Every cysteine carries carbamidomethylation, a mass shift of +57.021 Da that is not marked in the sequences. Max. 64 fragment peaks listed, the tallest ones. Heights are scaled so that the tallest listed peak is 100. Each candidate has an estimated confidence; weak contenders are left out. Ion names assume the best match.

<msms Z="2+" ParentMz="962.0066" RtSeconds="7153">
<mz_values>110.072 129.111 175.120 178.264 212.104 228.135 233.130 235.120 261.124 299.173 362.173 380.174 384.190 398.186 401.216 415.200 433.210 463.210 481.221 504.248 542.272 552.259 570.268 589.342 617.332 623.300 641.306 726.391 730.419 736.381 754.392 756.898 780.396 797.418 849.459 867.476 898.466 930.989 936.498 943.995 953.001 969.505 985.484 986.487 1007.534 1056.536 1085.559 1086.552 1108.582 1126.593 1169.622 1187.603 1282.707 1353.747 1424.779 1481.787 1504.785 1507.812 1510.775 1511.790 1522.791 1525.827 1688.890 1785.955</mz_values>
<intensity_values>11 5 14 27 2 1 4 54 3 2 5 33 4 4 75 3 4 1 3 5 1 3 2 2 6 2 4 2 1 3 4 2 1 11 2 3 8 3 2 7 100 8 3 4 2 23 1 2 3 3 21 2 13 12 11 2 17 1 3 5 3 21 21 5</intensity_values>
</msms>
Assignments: 110.072 [immonium H]; 175.120 [y1]; 233.130 [internal PY-CO]; 235.120 [b2]; 261.124 [internal PY]; 362.173 [internal PYT]; 380.174 [b3-H2O]; 384.190 [y3-NH3]; 398.186 [b3]; 401.216 [y3]; 433.210 [internal PYTA]; 481.221 [b4-H2O]; 504.248 [internal PYTAA]; 542.272 [a5]; 552.259 [b5-H2O]; 570.268 [b5]; 617.332 [internal PYTAAL]; 623.300 [b6-H2O]; 641.306 [b6]; 736.381 [b7-H2O]; 754.392 [b7]; 780.396 [y7-NH3]; 797.418 [y7]; 849.459 [b8-H2O]; 867.476 [b8]; 898.466 [y8]; 936.498 [b9-H2O]; 953.001 [parent-H2O++]; 969.505 [y9]; 1007.534 [b10-H2O]; 1056.536 [y10]; 1108.582 [b11-H2O]; 1126.593 [b11]; 1169.622 [y11]; 1282.707 [y12]; 1353.747 [y13]; 1424.779 [y14]; 1504.785 [b15-H2O]; 1507.812 [y15-H2O]; 1522.791 [b15]; 1525.827 [y15]; 1688.890 [y16]; 1785.955 [y17]
Sequence: HPYTAALLSATPIADPER
Confidence in the match: very high
Chemical formula: C86H135N23O27
Backbone bonds with an ion: 13 of 17
Protein match: Dipeptide ABC transporter, ATP-binding protein (dppFch1, Q2KC82)
Organism: Rhizobium etli

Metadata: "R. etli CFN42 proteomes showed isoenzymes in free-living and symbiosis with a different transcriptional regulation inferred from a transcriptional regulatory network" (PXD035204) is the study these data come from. The biological material was derived from Rhizobium etli CFN 42. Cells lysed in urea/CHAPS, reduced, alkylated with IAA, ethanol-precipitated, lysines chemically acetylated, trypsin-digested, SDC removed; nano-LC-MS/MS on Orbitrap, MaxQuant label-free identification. Recorded for this sample: strain: CFN42; material: bacteroids from root nodules; setting: symbiosis with Phaseolus vulgaris; time: 18 days post-inoculation. Protease for the digest: trypsin. MS instrument: LTQ | fragmentation: HCD.